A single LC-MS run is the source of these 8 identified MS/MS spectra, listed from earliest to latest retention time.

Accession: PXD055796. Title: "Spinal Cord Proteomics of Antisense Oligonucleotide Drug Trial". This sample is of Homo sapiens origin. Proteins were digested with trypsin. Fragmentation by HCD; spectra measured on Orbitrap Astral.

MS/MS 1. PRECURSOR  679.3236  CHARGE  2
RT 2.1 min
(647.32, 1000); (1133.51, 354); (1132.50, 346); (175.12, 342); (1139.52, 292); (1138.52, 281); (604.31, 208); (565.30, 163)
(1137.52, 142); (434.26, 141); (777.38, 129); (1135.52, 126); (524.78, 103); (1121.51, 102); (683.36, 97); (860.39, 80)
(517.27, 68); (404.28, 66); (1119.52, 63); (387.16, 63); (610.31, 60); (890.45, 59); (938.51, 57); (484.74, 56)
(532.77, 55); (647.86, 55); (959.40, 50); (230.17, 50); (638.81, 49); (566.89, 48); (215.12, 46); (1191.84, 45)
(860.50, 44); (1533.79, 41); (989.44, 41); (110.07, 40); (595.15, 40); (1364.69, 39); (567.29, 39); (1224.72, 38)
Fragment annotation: 175.12 (y(1)); 387.16 (y(3)-NH3); 434.26 (b(1)); 517.27 (y(4)); 565.30 (b(2)); 647.32 (p-CH4SO++); 777.38 (b(4)-CH4SO); 860.39 (y(7)-CH4SO)
Candidate sequences:
1. [TMTpro]-EMM[Oxidation]ELNDR (98%)
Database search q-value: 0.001

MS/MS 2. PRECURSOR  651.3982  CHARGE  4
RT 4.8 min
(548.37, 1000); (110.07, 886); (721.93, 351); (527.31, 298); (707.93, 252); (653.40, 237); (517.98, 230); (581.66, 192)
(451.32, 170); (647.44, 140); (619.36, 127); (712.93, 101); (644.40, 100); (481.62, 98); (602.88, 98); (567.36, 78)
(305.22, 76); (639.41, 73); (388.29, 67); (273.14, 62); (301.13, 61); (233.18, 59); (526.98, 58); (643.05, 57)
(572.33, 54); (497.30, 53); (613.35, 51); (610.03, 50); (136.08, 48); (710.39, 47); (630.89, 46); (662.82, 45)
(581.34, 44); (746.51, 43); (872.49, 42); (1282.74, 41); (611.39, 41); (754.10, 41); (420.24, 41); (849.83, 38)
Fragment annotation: 110.07 (immonium H); 136.08 (immonium Y); 273.14 (internal HY-CO); 301.13 (internal HY); 305.22 (cleaved tag); 420.24 (b(1)); 451.32 (y(1)); 481.62 (b(8)+++); 527.31 (b(9)+++); 548.37 (y(2)); 567.36 (b(5)++); 581.66 (b(10)+++); 602.88 (b(6)++); 619.36 (b(11)+++); 644.40 (b(7)-H2O++); 647.44 (y(3)); 653.40 (b(7)++); 712.93 (b(8)-H2O++); 721.93 (b(8)++); 746.51 (y(4))
Candidate sequences:
1. [TMTpro]-DIK[TMTpro]PAATHHYLVVPK[TMTpro] selected as M+1 (99%)
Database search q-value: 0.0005

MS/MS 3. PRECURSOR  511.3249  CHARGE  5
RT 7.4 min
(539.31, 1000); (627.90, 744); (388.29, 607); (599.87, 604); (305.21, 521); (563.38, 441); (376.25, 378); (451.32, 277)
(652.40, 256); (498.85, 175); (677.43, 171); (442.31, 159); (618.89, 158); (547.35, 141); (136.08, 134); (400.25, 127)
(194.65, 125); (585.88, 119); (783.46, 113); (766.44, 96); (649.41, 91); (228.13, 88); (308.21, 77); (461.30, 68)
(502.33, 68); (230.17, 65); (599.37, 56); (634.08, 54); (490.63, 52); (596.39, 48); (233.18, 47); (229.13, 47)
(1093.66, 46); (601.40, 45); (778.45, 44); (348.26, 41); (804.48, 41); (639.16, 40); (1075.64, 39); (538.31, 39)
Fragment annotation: 136.08 (immonium Y); 228.13 (internal IN); 305.21 (cleaved tag); 348.26 (a(1)); 376.25 (b(1)); 442.31 (y(2)++); 451.32 (y(1)); 498.85 (y(3)++); 539.31 (b(2)); 547.35 (internal NK[TMTpro]); 563.38 (y(4)++); 599.87 (b(5)++); 618.89 (y(5)-H2O++); 627.90 (y(5)++); 634.08 (y(8)+++); 649.41 (b(6)++); 652.40 (b(3)); 677.43 (y(6)++); 766.44 (b(4)); 778.45 (b(8)++); 804.48 (internal EELK[TMTpro])
Candidate sequences:
1. [TMTpro]-AYINK[TMTpro]VEELK[TMTpro]K[TMTpro] selected as M+1 (99%)
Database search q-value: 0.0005

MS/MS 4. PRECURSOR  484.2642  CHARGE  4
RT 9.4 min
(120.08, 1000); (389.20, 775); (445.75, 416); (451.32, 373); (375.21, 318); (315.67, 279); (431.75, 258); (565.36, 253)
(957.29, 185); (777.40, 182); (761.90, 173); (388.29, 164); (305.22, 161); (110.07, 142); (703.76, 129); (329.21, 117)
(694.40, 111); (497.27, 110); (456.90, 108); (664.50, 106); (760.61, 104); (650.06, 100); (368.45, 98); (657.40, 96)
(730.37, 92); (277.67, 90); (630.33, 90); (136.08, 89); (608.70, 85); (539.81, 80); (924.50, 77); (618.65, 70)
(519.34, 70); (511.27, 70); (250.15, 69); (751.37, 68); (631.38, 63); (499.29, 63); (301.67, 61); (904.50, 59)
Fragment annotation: 110.07 (immonium H); 120.08 (immonium F); 250.15 (b(2)++); 305.22 (cleaved tag); 315.67 (b(3)++); 389.20 (b(4)++); 445.75 (b(5)++); 451.32 (y(1)); 499.29 (b(2)); 511.27 (b(6)++); 565.36 (y(2)); 630.33 (b(3)); 694.40 (y(3)); 777.40 (b(4))
Candidate sequences:
1. [TMTpro]-HGMFLMAFENK[TMTpro] selected as M+1 (99%)
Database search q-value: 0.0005

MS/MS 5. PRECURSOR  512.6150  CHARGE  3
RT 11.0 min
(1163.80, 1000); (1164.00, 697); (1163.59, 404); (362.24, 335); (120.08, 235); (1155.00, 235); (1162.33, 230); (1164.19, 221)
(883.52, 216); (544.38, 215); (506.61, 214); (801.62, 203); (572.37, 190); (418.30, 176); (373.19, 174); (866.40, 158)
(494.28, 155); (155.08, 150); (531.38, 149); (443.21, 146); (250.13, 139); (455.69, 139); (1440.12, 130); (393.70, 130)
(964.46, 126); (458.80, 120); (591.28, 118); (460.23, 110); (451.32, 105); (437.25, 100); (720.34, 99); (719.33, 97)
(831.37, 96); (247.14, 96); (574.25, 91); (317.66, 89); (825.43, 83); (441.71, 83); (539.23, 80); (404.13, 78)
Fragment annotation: 120.08 (immonium F); 362.24 (b(1)); 373.19 (internal PFQ); 443.21 (y(4)-NH3); 460.23 (y(4)); 544.38 (a(3)); 572.37 (b(3)); 574.25 (y(5)-NH3); 591.28 (y(5)); 719.33 (y(6)); 720.34 (y(6) isotope); 866.40 (y(7))
Candidate sequences:
1. [TMTpro]-GPLPFQMPGMR selected as M+1 (90%)
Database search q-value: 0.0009

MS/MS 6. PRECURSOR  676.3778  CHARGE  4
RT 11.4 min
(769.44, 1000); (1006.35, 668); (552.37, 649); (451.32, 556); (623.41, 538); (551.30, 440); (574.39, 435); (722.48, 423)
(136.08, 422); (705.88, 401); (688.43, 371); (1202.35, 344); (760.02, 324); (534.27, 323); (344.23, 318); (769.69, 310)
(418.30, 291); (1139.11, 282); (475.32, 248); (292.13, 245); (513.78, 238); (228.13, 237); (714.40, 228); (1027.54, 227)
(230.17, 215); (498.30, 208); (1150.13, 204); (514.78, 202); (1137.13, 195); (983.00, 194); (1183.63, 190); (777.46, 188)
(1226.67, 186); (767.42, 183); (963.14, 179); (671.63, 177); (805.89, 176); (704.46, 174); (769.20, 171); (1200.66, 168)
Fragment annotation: 136.08 (immonium Y); 228.13 (internal NI); 292.13 (internal YQ); 418.30 (b(1)); 451.32 (y(1)); 475.32 (b(2)); 498.30 (y(6)-H2O++); 552.37 (y(2)); 574.39 (b(3)); 623.41 (y(3)); 671.63 (p-H2O++++); 688.43 (b(4)); 704.46 (y(4)-H2O); 722.48 (y(4)); 1027.54 (b(7)-NH3); 1183.63 (b(9)-NH3); 1200.66 (b(9))
Candidate sequences:
1. [TMTpro]-LGVNNNQGVNIFNYQVATK[TMTpro] selected as M+1 (98%)
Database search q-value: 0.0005

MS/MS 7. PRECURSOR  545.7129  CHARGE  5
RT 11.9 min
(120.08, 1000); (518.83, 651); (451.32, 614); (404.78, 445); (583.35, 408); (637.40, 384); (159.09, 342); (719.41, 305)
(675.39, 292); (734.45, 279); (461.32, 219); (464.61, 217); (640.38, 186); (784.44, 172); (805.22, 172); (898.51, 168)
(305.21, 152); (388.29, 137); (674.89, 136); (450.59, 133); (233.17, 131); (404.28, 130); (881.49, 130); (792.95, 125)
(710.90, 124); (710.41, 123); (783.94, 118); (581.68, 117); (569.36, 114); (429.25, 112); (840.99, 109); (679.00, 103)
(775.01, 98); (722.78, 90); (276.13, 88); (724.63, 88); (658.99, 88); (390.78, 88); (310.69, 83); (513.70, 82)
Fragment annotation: 120.08 (immonium F); 159.09 (immonium W); 276.13 (internal QF); 305.21 (cleaved tag); 310.69 (y(2)-NH3++); 404.78 (b(2)++); 451.32 (y(1)); 461.32 (b(3)++); 518.83 (b(4)++); 583.35 (b(5)++); 637.40 (y(2)); 640.38 (b(6)++); 674.89 (b(7)-H2O++); 675.39 (b(7)-H2O++ isotope); 710.41 (b(8)-H2O++); 710.90 (b(8)-NH3++); 719.41 (b(8)++); 783.94 (b(9)-H2O++); 784.44 (b(9)-NH3++); 792.95 (b(9)++); 881.49 (y(4)-NH3); 898.51 (y(4))
Candidate sequences:
1. [TMTpro]-AK[TMTpro]LDENSAFLQFNWK[TMTpro] selected as M+1 (99%)
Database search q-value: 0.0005

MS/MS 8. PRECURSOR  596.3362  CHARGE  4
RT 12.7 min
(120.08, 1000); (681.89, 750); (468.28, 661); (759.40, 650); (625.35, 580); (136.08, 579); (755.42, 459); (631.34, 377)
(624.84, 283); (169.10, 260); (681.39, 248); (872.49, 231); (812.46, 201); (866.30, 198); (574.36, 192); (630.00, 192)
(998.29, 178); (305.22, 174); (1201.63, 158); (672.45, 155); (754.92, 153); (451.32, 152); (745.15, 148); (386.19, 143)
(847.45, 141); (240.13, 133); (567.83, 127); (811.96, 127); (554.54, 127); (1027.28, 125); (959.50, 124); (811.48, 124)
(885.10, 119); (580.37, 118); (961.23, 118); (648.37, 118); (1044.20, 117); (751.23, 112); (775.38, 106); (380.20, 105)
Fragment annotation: 120.08 (immonium F); 136.08 (immonium Y); 305.22 (cleaved tag); 451.32 (y(1)); 468.28 (b(1)); 624.84 (y(8)++); 625.35 (y(8)++ isotope); 631.34 (b(2)); 681.39 (y(9)++); 681.89 (y(9)++ isotope); 754.92 (y(10)++); 755.42 (y(10)++ isotope); 759.40 (b(3)); 872.49 (b(4))
Candidate sequences:
1. [TMTpro]-YYQLFLDSLRDPNK[TMTpro] selected as M+2 (99%)
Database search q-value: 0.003